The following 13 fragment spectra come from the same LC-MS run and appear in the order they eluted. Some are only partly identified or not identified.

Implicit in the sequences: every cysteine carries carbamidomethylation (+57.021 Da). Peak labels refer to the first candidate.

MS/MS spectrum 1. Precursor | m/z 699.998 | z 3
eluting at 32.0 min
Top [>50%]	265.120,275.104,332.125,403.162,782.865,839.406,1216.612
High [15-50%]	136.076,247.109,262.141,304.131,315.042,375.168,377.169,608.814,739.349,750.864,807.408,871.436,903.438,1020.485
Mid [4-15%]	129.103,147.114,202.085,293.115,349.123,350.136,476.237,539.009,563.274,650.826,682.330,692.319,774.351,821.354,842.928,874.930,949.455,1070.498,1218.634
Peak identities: 129.103 y1-H2O, 136.076 Y immonium, 147.114 y1, 202.085 internal SN, 262.141 y2, 265.120 a2, 275.104 b2-H2O, 293.115 b2, 332.125 b3-H2O, 349.123 internal SNM[Oxidation], 350.136 b3, 377.169 y3, 403.162 b4-H2O, 476.237 y4, 563.274 y5, 608.814 y11^2, 682.330 y12^2, 692.319 y6, 739.349 y13^2, 750.864 y14-CH4SO^2, 774.351 y14-NH3^2, 782.865 y14^2, 807.408 y15-CH4SO^2, 821.354 y7, 839.406 y15^2, 842.928 y16-CH4SO^2, 871.436 y17-CH4SO^2, 874.930 y16^2, 903.438 y17^2, 949.455 y8, 1020.485 y9, 1216.612 y11
ID: EYGALSNM[Oxidation]PVAKEESVDDK (99%)
Theoretical neutral mass: 2096.9572 Da | Protein match: Glutamyl aminopeptidase (ENPEP, Q07075)

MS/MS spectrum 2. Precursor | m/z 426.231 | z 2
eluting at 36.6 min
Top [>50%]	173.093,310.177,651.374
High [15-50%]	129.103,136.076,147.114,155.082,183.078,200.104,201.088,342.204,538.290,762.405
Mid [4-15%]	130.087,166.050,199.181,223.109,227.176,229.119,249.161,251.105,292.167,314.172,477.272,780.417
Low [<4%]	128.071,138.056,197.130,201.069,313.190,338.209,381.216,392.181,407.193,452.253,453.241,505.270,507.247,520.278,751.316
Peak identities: 129.103 y1-H2O, 130.087 y1-NH3, 136.076 Y immonium, 147.114 y1, 173.093 a2, 183.078 b2-H2O, 199.181 internal LL-CO, 201.088 b2, 227.176 internal LL, 229.119 internal LD, 292.167 y2-H2O, 310.177 y2, 314.172 b3, 342.204 internal LLD, 392.181 internal LDY, 407.193 y3-H2O, 505.270 internal LLDY, 520.278 y4-H2O, 538.290 y4, 651.374 y5, 762.405 y6-H2O, 780.417 y6
ID: AQ[Deamidated]LLDYK (99%)
Theoretical neutral mass: 850.4436 Da | Protein match: Glutamyl aminopeptidase (ENPEP, Q07075)

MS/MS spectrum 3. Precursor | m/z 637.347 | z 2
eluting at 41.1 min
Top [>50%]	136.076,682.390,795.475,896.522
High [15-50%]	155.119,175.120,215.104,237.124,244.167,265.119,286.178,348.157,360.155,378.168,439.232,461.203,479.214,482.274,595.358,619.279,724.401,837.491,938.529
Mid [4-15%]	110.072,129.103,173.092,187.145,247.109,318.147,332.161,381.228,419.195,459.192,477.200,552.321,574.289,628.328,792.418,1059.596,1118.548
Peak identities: 110.072 H immonium, 129.103 y1-H2O, 136.076 Y immonium, 215.104 b2, 237.124 internal TY-CO, 244.167 y2, 247.109 internal TY-H2O, 265.119 internal TY, 360.155 b3-H2O, 378.168 b3, 381.228 y3, 439.232 internal SITH, 461.203 b4-H2O, 479.214 b4, 482.274 y4, 574.289 b5-H2O, 595.358 y5, 682.390 y6, 792.418 b7, 795.475 y7, 896.522 y8, 1059.596 y9
ID: [Acetyl]-ATYTISITHPK (99%)
Theoretical neutral mass: 1272.6714 Da | Protein match: Glutamyl aminopeptidase (ENPEP, Q07075)

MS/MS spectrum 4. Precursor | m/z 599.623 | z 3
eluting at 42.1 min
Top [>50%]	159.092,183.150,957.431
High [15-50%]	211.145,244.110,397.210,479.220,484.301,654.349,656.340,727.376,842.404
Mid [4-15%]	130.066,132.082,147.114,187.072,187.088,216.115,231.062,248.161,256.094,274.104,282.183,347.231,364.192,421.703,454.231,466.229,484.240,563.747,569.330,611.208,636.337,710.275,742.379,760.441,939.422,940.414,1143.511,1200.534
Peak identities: 147.114 y1, 159.092 W immonium, 183.150 a2, 187.072 internal AD, 211.145 b2, 216.115 internal GW-CO, 231.062 internal N[Deamidated]D, 244.110 internal GW, 248.161 y2, 256.094 internal ADS-H2O, 274.104 internal ADS, 282.183 b3, 347.231 y3, 364.192 y7^2, 397.210 b4, 421.703 y8^2, 466.229 b5-H2O, 479.220 y9^2, 484.240 b5, 563.747 y10-NH3^2, 636.337 b7-H2O, 654.349 b7, 656.340 y6, 727.376 y7, 842.404 y8, 939.422 y9-H2O, 940.414 y9-NH3, 957.431 y9, 1143.511 y10, 1200.534 y11
ID: PIADSLGWN[Deamidated]DAGDHVTK (99%)
Theoretical neutral mass: 1795.8377 Da | Protein match: Glutamyl aminopeptidase (ENPEP, Q07075)

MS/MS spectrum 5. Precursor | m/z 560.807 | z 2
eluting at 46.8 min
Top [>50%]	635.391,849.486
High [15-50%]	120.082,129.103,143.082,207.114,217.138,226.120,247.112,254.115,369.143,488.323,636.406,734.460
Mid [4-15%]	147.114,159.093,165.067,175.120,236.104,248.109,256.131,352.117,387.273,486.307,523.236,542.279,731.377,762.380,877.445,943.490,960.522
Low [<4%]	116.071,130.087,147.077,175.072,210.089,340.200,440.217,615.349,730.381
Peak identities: 116.071 a1, 120.082 F immonium, 175.120 y1, 254.115 b2-H2O, 369.143 b3-H2O, 387.273 y3, 488.323 y4, 635.391 y5, 734.460 y6, 849.486 y7, 960.522 y8-NH3
ID: [Acetyl]-TQDVFTVIR (99%)
Theoretical neutral mass: 1119.5924 Da | Protein match: Glutamyl aminopeptidase (ENPEP, Q07075)

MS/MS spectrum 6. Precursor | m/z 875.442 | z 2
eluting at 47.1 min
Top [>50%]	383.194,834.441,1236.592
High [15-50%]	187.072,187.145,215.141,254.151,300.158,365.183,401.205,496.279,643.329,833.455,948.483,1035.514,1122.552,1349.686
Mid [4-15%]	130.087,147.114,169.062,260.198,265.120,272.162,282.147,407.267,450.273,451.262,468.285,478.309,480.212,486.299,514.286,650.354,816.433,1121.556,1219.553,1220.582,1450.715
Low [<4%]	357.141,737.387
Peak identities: 130.087 y1-NH3, 147.114 y1, 169.062 b2-H2O, 187.072 b2, 187.145 internal IT-CO, 215.141 internal IT, 260.198 y2, 272.162 a3, 282.147 b3-H2O, 300.158 b3, 357.141 internal PSGN[Deamidated], 383.194 b4-H2O, 401.205 b4, 407.267 y3, 478.309 y4, 496.279 b5-H2O, 514.286 b5, 650.354 y6, 737.387 y7, 816.433 y8-H2O, 834.441 y8, 948.483 y9, 1035.514 y10, 1122.552 y11, 1219.553 y12-NH3, 1236.592 y12, 1349.686 y13, 1450.715 y14
ID: EGITLNSSNPSGN[Deamidated]AFLK (98%)
Theoretical neutral mass: 1748.8581 Da | Protein match: Glutamyl aminopeptidase (ENPEP, Q07075)

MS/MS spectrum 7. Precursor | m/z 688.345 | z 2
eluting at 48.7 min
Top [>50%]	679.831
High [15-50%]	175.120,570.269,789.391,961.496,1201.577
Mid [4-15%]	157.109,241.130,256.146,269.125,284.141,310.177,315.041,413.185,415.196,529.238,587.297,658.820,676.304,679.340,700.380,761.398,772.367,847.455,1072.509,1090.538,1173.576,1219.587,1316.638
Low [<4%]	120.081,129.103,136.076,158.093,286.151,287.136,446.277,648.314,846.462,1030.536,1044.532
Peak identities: 120.081 F immonium, 157.109 y1-H2O, 158.093 y1-NH3, 175.120 y1, 256.146 internal PW-CO, 269.125 b2-NH3, 284.141 internal PW, 286.151 b2, 287.136 y2-NH3, 413.185 internal PWQ[Deamidated], 415.196 b3, 529.238 b4, 570.269 y4-NH3, 587.297 y4, 648.314 a5, 676.304 b5, 679.340 p-H2O^2, 679.831 p-NH3^2, 700.380 y5, 761.398 a6, 772.367 b6-NH3, 789.391 b6, 847.455 y6, 961.496 y7, 1090.538 y8, 1173.576 a9, 1201.577 b9, 1219.587 y9
ID: REENFLPWQ[Deamidated]R (99%)
Theoretical neutral mass: 1374.6680 Da | Protein match: Glutamyl aminopeptidase (ENPEP, Q07075)

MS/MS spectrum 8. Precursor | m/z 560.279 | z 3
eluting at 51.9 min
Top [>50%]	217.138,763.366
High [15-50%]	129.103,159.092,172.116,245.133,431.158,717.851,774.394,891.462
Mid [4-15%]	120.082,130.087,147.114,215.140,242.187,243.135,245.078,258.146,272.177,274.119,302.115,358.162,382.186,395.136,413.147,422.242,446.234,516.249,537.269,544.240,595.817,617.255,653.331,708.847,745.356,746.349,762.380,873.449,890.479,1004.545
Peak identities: 120.082 F immonium, 129.103 y1-H2O, 130.087 y1-NH3, 147.114 y1, 159.092 W immonium, 215.140 internal LE-CO, 217.138 a2, 242.187 internal IK, 243.135 internal LE, 245.078 internal ED, 245.133 b2, 258.146 y2-NH3, 274.119 internal DW-CO, 302.115 internal DW, 358.162 internal LED, 382.186 y6^2, 413.147 internal EDW-H2O, 422.242 y3, 431.158 internal EDW, 446.234 y7^2, 537.269 y4, 544.240 internal LEDW, 595.817 y9^2, 653.331 y10^2, 708.847 y11-H2O^2, 717.851 y11^2, 745.356 y6-H2O, 763.366 y6, 774.394 y12^2, 873.449 y7-H2O, 891.462 y7, 1004.545 y8
ID: MLEDWIKPEN[Deamidated]FQK (95%)
Theoretical neutral mass: 1677.8072 Da | Protein match: Glutamyl aminopeptidase (ENPEP, Q07075)

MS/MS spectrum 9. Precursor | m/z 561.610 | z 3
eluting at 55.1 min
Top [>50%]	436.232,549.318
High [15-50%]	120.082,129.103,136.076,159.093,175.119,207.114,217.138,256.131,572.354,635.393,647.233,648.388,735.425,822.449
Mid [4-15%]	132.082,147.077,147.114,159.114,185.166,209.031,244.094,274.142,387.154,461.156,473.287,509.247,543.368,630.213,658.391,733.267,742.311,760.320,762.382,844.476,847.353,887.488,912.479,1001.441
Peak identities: 120.082 F immonium, 159.093 W immonium, 175.119 y1, 256.131 internal SSV-H2O, 274.142 internal SSV, 436.232 y3, 461.156 internal TEDN[Deamidated], 549.318 y4, 630.213 b5-NH3, 647.233 b5, 648.388 y5, 735.425 y6, 742.311 b6-H2O, 760.320 b6, 822.449 y7
ID: WTEDN[Deamidated]ITSSVLFNR (99%)
Theoretical neutral mass: 1681.7948 Da | Protein match: Glutamyl aminopeptidase (ENPEP, Q07075)

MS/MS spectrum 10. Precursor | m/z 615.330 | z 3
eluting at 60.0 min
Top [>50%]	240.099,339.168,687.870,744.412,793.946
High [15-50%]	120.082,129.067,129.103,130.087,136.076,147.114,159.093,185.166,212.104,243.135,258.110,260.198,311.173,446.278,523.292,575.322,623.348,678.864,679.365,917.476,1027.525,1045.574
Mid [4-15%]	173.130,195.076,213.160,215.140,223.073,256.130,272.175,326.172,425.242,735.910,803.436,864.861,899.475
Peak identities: 129.103 y1-H2O, 130.087 y1-NH3, 147.114 y1, 159.093 W immonium, 185.166 internal VL-CO, 213.160 internal VL, 215.140 internal LE-CO, 240.099 b2-H2O, 243.135 internal LE, 258.110 b2, 260.198 y2, 339.168 b3-H2O, 446.278 y3, 523.292 y8^2, 575.322 y4, 623.348 y10^2, 678.864 y11-H2O^2, 679.365 y11-H2O^2 iso1, 687.870 y11^2, 744.412 y12^2, 793.946 y13^2, 803.436 y6, 917.476 y7, 1045.574 y8
ID: EQVLETVKNN[Deamidated]IEWLK (75%); alternatively EQVLETVKN[Deamidated]NIEWLK (15%)
Protein match: Glutamyl aminopeptidase (ENPEP, Q07075)

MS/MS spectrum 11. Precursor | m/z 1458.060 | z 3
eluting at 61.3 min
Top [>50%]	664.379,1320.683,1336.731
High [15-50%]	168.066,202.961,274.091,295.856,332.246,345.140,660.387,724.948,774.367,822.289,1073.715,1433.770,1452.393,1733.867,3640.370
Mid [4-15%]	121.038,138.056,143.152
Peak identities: 345.140 b3, 664.379 y5, 774.367 b7-NH3, 1320.683 y10, 1336.731 b11, 1433.770 y11, 1733.867 y13
ID: TQDVFTVIRYISYNSYGKNMAWNWIQLNWDYLVNR via the M+1 peak (50%)

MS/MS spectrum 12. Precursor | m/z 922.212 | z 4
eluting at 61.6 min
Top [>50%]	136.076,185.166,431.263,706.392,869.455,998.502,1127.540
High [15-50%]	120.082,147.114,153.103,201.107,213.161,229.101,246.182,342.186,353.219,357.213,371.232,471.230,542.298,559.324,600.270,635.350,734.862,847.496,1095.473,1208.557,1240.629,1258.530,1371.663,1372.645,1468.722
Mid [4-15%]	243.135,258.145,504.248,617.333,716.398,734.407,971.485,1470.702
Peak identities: 120.082 F immonium, 136.076 Y immonium, 147.114 y1, 185.166 a2, 201.107 internal PM-CO, 213.161 b2, 229.101 internal PM, 243.135 internal EL, 246.182 y2, 258.145 internal KE, 342.186 internal PMI, 353.219 b4-H2O, 357.213 y3-NH3, 371.232 b4, 431.263 y4, 471.230 internal PMIE, 542.298 y5-NH3, 559.324 y5, 600.270 internal PMIEE, 706.392 y6, 716.398 b7-H2O, 734.407 b7, 734.862 y12^2, 847.496 b8, 869.455 y7, 971.485 b17^2, 998.502 y8, 1127.540 y9, 1240.629 y10, 1371.663 y11, 1468.722 y12
ID: VISAVTYIISMFEDDKELYPMIEEYFQGQVK (99%)
Theoretical neutral mass: 3684.7983 Da | Protein match: Glutamyl aminopeptidase (ENPEP, Q07075)

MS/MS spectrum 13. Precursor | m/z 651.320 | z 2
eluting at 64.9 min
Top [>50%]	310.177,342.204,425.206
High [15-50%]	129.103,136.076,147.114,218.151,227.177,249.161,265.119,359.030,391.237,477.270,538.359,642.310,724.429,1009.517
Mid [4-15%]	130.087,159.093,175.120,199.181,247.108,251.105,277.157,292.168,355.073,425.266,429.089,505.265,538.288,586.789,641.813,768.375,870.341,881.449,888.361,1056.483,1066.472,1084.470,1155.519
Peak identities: 129.103 y1-H2O, 130.087 y1-NH3, 136.076 Y immonium, 147.114 y1, 265.119 a2, 310.177 y2, 425.206 y3, 505.265 y8^2, 642.310 p-H2O^2, 1009.517 y8, 1155.519 b9
ID: Q[Deamidated]YERSIVDYK (85%)
Theoretical neutral mass: 1300.6299 Da | Protein match: Alpha-actinin-4 (ACTN4, O43707)

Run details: This one is from Homo sapiens. The digesting enzyme was trypsin. Note that fragmentation was by HCD.